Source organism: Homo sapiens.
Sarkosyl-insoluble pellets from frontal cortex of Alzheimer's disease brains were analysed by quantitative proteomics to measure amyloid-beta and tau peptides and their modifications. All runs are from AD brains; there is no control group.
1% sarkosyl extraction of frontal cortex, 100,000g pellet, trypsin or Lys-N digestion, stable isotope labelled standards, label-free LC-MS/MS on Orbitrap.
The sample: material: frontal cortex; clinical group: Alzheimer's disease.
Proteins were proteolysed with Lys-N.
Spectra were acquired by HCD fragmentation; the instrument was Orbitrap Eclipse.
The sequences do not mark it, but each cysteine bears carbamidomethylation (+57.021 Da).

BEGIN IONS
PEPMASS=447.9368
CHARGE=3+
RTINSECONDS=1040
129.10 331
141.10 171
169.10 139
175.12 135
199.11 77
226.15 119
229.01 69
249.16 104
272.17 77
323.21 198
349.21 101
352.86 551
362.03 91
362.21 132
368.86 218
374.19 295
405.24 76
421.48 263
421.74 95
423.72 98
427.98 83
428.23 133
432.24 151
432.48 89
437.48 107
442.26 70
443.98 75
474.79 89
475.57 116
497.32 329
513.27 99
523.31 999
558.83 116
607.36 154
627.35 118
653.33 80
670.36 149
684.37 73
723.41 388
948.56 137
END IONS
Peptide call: KPAPPKPEPKPR
Match confidence: 80%
Could also be: KPAPPKPEPRPK [20%]
Fragment assignments (top candidate):
ion	m/z
int(PA-CO)	141.10
int(PA)	169.10
y1	175.12
b2	226.15
y4^2	249.16
y2	272.17
int(PPK)	323.21
y9^3	349.21
y6^2	362.21
y11^3	405.24
precursor-NH3^3	442.26
y8^2	474.79
y4	497.32
y9^2	523.31
y10^2	558.83
y11^2	607.36
y6	723.41
y8	948.56